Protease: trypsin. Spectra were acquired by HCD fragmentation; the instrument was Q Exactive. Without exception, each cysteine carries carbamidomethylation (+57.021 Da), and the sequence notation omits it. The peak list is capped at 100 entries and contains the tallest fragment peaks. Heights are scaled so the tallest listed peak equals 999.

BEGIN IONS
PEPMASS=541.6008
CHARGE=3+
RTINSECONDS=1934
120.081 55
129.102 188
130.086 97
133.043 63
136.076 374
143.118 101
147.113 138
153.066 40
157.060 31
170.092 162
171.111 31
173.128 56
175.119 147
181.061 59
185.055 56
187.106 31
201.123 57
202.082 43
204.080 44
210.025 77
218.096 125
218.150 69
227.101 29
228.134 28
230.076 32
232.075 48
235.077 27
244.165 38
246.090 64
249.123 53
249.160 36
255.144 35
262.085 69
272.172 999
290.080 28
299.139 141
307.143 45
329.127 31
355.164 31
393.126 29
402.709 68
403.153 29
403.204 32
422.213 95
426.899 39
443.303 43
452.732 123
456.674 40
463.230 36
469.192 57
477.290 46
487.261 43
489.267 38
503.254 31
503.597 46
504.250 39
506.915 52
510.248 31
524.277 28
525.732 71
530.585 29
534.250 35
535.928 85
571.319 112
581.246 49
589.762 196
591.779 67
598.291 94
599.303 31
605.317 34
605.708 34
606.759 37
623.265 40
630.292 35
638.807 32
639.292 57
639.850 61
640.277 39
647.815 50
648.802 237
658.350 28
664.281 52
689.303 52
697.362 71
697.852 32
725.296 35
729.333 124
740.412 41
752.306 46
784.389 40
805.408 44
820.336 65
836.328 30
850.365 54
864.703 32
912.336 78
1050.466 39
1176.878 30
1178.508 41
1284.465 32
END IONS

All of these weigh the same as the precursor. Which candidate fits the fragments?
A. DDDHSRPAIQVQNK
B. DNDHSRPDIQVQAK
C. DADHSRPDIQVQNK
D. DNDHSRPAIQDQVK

Option B. How many b and y ions match? 1 for A, 13 for B, 1 for C and 8 for D.

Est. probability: 99%
Ions assigned: 129.102: y(1)-H2O, 130.086: y(1)-NH3, 147.113: y(1), 201.123: y(2)-NH3, 202.082: a(2), 218.150: y(2), 230.076: b(2), 426.899: y(11)+++, 469.192: b(8)++, 503.254: y(13)+++, 525.732: b(9)++, 535.928: prec-NH3+++, 571.319: y(10)++, 581.246: b(10)-NH3++, 589.762: b(10)++, 630.292: b(11)-H2O++, 639.292: b(11)++, 639.850: y(11)++, 697.362: y(12)++, 725.296: b(6), 1050.466: b(9), 1178.508: b(10)
Probably co-isolated: GICECGVCK (2+, m/z 541.73): 171.111: b(2), 307.143: y(2), 463.230: y(4), 623.265: y(5), 752.306: y(6), 912.336: y(7)